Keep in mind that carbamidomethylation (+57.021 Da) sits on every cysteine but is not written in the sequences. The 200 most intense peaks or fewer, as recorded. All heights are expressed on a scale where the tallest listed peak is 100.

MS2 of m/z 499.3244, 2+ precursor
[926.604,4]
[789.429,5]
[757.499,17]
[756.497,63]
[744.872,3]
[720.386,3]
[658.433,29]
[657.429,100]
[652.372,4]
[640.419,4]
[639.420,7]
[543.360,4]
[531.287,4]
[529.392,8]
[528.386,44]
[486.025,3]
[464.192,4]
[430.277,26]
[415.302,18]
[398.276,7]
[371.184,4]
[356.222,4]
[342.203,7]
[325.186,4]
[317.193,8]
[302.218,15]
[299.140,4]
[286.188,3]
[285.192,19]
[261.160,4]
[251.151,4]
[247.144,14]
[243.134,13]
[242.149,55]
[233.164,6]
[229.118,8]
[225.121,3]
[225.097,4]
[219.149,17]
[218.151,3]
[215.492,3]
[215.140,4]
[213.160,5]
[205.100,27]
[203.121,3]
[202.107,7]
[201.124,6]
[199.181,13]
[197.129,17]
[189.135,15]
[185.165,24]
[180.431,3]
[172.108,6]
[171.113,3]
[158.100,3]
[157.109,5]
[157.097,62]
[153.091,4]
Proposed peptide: AGLVELLLR[Methyl], 0.90
Calculated mass: 996.6332 Da | Precursor error: +1.1 ppm | Intensity explained: 63% | Observed mass: 996.634 Da | Stretches of unproven order: G2-L3
Fragment matches: 189.135 y1+ | 302.218 y2+ | 415.302 y3+ | 528.386 y4+ | 657.429 y5+ | 756.497 y6+ | 926.604 y8+ | 242.149 b3+ | 172.108 y1-NH3+ | 285.192 y2-NH3+ | 398.276 y3-NH3+ | 639.420 y5-H2O+ | 171.113 int GL | 185.165 int LV-CO | 201.124 int VE-CO | 213.160 int LV | 215.140 int EL-CO | 225.121 int EL-H2O | 229.118 int VE | 243.134 int EL | 342.203 int LVE | 529.392 y4+ M+1 | 640.419 y5-H2O+ M+1 | 658.433 y5+ M+1 | 757.499 y6+ M+1

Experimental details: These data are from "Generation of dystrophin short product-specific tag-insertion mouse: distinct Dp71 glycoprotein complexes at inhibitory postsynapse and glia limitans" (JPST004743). The sample was obtained from Mus musculus. Anti-HA immunoprecipitation of Dp71 complexes from adult mouse brain tissue; LC-MS/MS on a Q Exactive. Digestion: trypsin. Fragmentation was carried out by HCD, with Q Exactive as the instrument.